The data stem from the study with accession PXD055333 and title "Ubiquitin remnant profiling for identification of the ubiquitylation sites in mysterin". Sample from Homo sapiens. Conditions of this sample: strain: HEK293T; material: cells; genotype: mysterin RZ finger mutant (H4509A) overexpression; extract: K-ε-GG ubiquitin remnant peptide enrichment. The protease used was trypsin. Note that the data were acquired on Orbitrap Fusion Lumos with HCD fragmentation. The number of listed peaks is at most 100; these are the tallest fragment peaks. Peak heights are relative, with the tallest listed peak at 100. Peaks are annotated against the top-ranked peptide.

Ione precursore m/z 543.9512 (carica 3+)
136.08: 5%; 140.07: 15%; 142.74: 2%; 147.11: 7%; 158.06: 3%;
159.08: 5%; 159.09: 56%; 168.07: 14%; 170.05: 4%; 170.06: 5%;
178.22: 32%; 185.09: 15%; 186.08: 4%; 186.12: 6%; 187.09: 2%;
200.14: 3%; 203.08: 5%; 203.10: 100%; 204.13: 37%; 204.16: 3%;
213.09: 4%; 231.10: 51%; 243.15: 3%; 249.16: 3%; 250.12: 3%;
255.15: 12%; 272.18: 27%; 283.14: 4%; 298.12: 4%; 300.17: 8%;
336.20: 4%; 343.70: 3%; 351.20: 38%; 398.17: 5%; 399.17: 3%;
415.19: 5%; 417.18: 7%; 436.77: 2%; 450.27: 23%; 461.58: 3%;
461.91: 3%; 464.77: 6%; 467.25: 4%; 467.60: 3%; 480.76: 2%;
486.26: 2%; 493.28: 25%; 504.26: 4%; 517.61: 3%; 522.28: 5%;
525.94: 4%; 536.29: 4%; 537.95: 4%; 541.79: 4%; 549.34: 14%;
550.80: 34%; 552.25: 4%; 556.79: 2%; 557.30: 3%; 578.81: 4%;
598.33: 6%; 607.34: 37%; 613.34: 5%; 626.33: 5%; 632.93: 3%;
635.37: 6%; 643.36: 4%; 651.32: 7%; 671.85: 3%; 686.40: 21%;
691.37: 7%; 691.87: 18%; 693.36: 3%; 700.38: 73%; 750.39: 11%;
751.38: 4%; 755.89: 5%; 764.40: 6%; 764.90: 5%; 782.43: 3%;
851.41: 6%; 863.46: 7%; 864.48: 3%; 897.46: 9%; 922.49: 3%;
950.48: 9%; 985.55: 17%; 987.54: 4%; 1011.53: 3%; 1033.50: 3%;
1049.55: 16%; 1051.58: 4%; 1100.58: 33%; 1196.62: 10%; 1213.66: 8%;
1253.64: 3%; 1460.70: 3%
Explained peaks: 147.11 -> y1, 159.09 -> imm W, 186.12 -> y2-H2O, 203.10 -> a2, 204.13 -> y2, 213.09 -> b2-H2O, 231.10 -> b2, 272.18 -> int. WL-CO, 300.17 -> int. WL, 336.20 -> int. HVV, 343.70 -> y6++, 351.20 -> y3, 399.17 -> b3-H2O, 415.19 -> int. DGK(+114.04), 417.18 -> b3, 450.27 -> y4, 464.77 -> y7++, 467.25 -> y11+++, 493.28 -> y8++, 536.29 -> int. GK(+114.04)HV, 537.95 -> parent-H2O+++, 541.79 -> y9-H2O++, 549.34 -> y5, 550.80 -> y9++, 552.25 -> int. DGK(+114.04)H, 598.33 -> y10-H2O++, 607.34 -> y10++, 686.40 -> y6, 691.37 -> y11-H2O++, 691.87 -> y11-NH3++, 700.38 -> y11++, 755.89 -> y12-H2O++, 764.90 -> y12++, 985.55 -> y8, 1100.58 -> y9, 1213.66 -> y10
Call: TEWLDGK(+114.04)HVVFGK (firm)
Chemical formula: C75H112N20O21 | Calculated mass: 1628.8311 Da | Precursor error: +0.4 ppm | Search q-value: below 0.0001 | From protein: Peptidyl-prolyl cis-trans isomerase A (PPIA, P62937) | Organism: Homo sapiens